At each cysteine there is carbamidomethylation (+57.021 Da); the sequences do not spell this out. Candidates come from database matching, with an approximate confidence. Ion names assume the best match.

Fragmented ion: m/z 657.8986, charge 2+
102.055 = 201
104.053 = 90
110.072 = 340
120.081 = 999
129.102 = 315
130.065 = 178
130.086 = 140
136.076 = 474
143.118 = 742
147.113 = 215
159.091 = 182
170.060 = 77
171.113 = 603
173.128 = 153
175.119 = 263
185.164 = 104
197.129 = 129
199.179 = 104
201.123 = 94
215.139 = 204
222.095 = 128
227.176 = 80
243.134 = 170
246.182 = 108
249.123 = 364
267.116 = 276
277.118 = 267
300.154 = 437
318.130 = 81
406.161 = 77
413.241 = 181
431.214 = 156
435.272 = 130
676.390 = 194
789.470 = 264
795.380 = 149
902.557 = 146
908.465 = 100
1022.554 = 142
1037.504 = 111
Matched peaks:
y1 147.113
y2 246.182
y6 676.390
y7 789.470
y8 902.557
b2 171.113
b3 300.154
b4 413.241
y1-H2O 129.102
y1-NH3 130.086
a2 143.118
int. STE 318.130
int. LSTE 431.214
imm(E) 102.055
Match: GIELILSTEIVK
Reliability: confident
Modifications: none | Precursor mass error: +1.5 ppm | Explained intensity: 41% | Backbone bonds with an ion: 7 of 11 | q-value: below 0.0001
Probably co-isolated: FEELNMDLFR, charge 2, m/z 657.31; its peaks: y1 175.119, b2 277.118, b3 406.161, y3 435.272, y6 795.380, y7 908.465, y8 1037.504

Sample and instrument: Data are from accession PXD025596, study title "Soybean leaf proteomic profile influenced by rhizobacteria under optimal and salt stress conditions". The sample was obtained from Glycine max. Experimental condition: material: leaf; setting: growth chamber, vermiculite; time: 28 days after planting. Proteolysis: trypsin. For these measurements the instrument was Q Exactive HF.